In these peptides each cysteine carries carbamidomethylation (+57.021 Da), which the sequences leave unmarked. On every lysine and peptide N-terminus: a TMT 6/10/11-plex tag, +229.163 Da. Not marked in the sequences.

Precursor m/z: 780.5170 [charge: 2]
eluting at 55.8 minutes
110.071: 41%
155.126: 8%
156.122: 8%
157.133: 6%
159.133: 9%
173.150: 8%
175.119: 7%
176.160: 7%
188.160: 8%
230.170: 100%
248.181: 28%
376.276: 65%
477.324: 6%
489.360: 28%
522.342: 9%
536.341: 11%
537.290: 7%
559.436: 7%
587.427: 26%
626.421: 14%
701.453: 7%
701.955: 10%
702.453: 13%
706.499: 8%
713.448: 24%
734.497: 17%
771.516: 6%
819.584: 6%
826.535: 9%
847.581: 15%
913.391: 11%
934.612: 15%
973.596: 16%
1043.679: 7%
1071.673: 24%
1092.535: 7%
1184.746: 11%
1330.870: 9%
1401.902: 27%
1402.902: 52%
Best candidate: KFISHIK (firm, 99%)
Elemental formula: C66[13C]12H129N14[15N]3O15 | Cleavages seen: 6 of 6 | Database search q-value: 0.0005 | From protein: Complement C3 (C3, Q2UVX4) | Protein positions: 1581-1587 | Observed mass: 1559.019 Da | Order not fixed by the main ion series: none
Marked peaks: 110.071 -> H immonium, 230.170 -> intact tag, 376.276 -> y1+, 489.360 -> y2+, 536.341 -> b5++, 559.436 -> a1+, 587.427 -> b1+, 626.421 -> y3+, 706.499 -> a2+, 713.448 -> y4+, 734.497 -> b2+, 771.516 -> parent-H2O++, 819.584 -> a3+, 826.535 -> y5+, 847.581 -> b3+, 934.612 -> b4+, 973.596 -> y6+, 1043.679 -> a5+, 1071.673 -> b5+, 1184.746 -> b6+

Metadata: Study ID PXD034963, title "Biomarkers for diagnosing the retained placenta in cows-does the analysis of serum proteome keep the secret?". The sample under study is from Bos taurus. Sample details: material: serum; time: 12-24 h after calving; mixed groups: retained placenta and physiologic puerperium samples plus pooled internal standard. Digestion was done with trypsin. Mass spectrometer used: Q Exactive.